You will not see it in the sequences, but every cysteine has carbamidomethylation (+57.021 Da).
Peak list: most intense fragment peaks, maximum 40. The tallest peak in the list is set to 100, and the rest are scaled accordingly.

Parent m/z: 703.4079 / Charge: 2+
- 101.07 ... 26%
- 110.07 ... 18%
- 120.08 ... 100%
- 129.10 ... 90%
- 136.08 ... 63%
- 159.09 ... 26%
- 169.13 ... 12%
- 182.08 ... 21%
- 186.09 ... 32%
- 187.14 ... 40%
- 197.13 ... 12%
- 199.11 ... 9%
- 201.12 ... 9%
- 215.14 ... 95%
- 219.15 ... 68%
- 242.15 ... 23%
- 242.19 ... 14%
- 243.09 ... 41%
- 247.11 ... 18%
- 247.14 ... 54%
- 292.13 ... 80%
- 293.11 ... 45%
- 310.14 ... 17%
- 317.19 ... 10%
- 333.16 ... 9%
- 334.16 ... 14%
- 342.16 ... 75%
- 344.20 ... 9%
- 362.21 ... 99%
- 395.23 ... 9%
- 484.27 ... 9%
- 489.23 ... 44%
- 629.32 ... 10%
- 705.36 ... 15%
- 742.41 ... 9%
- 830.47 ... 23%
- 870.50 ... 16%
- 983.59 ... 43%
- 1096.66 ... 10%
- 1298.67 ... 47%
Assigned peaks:
  101.07 imm(Q)
  120.08 imm(F)
  136.08 imm(Y)
  182.08 y1
  242.19 b2
  292.13 y2-18
  293.11 y2-17
  310.14 y2
  344.20 internal PVF
  395.23 internal PTPV
  870.50 b8
  983.59 b9
  1096.66 b10
First choice: LKPTPVFSLIQY (confidence 0.90)
Modifications: none; Formula: C69H108N14O17; Monoisotopic mass: 1404.8017 Da; Mass error: -0.3 ppm; Share of listed intensity explained: 33%; Cleavages seen: 5 of 11; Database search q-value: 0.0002; From protein: Adenine phosphoribosyltransferase (aprt, Q6PEI8); Position in protein: 166-177; Precursor neutral mass: 1404.801 Da; Residues whose order the peaks leave open: L1-K2, P3-S8

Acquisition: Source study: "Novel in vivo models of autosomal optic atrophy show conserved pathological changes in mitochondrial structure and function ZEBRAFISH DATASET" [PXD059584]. Sample origin: Danio rerio. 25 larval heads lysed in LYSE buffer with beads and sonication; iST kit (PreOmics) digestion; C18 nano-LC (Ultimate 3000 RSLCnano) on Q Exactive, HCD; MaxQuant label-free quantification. Experimental condition: material: larval heads. Cleavage enzyme: trypsin. The measurements were made on Q Exactive. Multiply charged fragments may be listed at their singly charged m/z, since the data were charge-deconvoluted.